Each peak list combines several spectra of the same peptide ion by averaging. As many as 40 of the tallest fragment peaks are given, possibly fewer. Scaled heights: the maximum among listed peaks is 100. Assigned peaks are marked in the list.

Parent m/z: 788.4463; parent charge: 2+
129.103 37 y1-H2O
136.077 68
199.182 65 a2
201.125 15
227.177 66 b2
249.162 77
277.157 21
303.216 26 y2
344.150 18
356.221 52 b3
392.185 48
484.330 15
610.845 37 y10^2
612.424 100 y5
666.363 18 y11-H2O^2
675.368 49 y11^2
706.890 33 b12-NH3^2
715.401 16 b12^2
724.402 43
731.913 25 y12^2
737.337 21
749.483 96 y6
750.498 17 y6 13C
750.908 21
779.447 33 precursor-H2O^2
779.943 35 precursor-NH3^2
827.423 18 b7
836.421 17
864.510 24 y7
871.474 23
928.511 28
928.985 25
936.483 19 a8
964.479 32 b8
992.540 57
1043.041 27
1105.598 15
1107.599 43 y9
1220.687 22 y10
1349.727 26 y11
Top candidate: LLELDQDHPVIRK
ID confidence: near certain
PTMs: none
Molecular formula: C70H118N20O21
Share of listed intensity explained: 62%
Order taken from the database: D5-Q6, P9-I11

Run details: The sample was sourced from Escherichia coli. MS/MS fragmentation: HCD.